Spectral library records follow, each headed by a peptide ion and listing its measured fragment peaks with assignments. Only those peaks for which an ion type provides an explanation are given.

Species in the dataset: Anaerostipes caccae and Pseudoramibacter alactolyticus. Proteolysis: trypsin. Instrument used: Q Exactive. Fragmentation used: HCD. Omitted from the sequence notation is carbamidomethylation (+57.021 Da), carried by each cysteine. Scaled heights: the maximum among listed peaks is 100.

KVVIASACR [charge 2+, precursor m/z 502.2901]
72.081 | 9 (imm. V)
84.081 | 92 (imm. K-NH3)
101.108 | 22 (a1)
175.119 | 7 (y1)
200.178 | 6 (a2)
210.160 | 8 (b2-H2O)
213.160 | 7 (int VI)
228.171 | 12 (b2)
309.231 | 5 (b3-H2O)
327.238 | 7 (b3)
493.216 | 17 (y4)
564.256 | 37 (y5)
677.341 | 46 (y6)
776.409 | 100 (y7)
875.480 | 41 (y8)
Estimated confidence: secure, 99%

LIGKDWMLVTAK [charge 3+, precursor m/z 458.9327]
104.053 | 7 (imm. M)
129.102 | 59 (y1-H2O)
130.087 | 10 (y1-NH3)
147.113 | 27 (y1)
159.092 | 6 (imm. W)
199.181 | 29 (a2)
200.140 | 4 (y2-H2O)
201.124 | 100 (y2-NH3)
218.150 | 9 (y2)
227.175 | 4 (b2)
301.150 | 7 (int GKD)
301.187 | 2 (y3-H2O)
319.198 | 18 (y3)
418.268 | 10 (y4)
430.208 | 5 (int KDW)
433.150 | 5 (int DWM)
531.347 | 8 (y5)
574.810 | 12 (y10 2+)
631.349 | 3 (y11 2+)
662.385 | 9 (y6)
713.393 | 3 (b6)
848.459 | 8 (y7)
963.505 | 17 (y8)
Estimated confidence: secure, 99%

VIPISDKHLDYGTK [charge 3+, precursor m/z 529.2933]
110.071 | 11 (imm. H)
129.102 | 49 (y1-H2O)
130.086 | 13 (y1-NH3)
136.076 | 33 (imm. Y)
147.113 | 20 (y1)
159.077 | 3 (int GT)
183.113 | 4 (int IS-H2O)
183.150 | 67 (int IP-CO)
185.165 | 100 (a2)
201.123 | 7 (int IS)
211.144 | 13 (int IP)
213.160 | 29 (b2)
244.129 | 8 (int DK)
248.160 | 6 (y2)
305.183 | 8 (y3)
366.180 | 4 (int HLD)
413.202 | 16 (int PISD)
417.212 | 8 (y7 2+)
458.573 | 32 (y12 3+)
468.246 | 37 (y4)
481.260 | 10 (y8 2+)
494.274 | 6 (int DKHL)
541.298 | 6 (int PISDK)
573.286 | 10 (y10-H2O 2+)
582.286 | 35 (y10 2+)
583.275 | 16 (y5)
630.318 | 7 (y11-NH3 2+)
638.827 | 23 (y11 2+)
678.355 | 12 (y6-H2O)
687.359 | 43 (y12 2+)
687.859 | 54 (y12 2+ isotope)
696.353 | 25 (y6)
833.416 | 24 (y7)
961.519 | 10 (y8)
1163.573 | 29 (y10)
Estimated confidence: secure, 99%

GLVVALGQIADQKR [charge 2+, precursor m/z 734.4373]
101.071 | 6 (imm. Q)
143.118 | 12 (a2)
157.134 | 5 (int AL-CO)
171.113 | 28 (b2)
171.149 | 5 (int VV-CO)
175.118 | 12 (y1)
185.128 | 7 (int AL)
185.163 | 3 (int LV-CO)
186.087 | 3 (int GQ)
199.144 | 5 (int VV)
213.160 | 4 (int LV)
214.154 | 3 (int QI-CO)
242.150 | 8 (int QI)
270.181 | 71 (b3)
284.197 | 5 (int VAL)
303.212 | 4 (y2)
341.218 | 25 (int VALG)
341.254 | 6 (a4)
369.249 | 17 (b4)
370.207 | 3 (int ALGQ)
412.290 | 9 (a5)
431.272 | 18 (y3)
440.285 | 22 (b5)
525.376 | 5 (a6)
546.296 | 7 (y4)
550.311 | 9 (y10 2+)
553.369 | 4 (b6)
599.844 | 7 (y11 2+)
617.340 | 18 (y5)
730.428 | 13 (y6)
858.474 | 16 (y7)
898.475 | 4 (y8-NH3)
915.500 | 100 (y8)
1028.584 | 49 (y9)
1099.620 | 62 (y10)
1198.694 | 21 (y11)
Estimated confidence: secure, 99%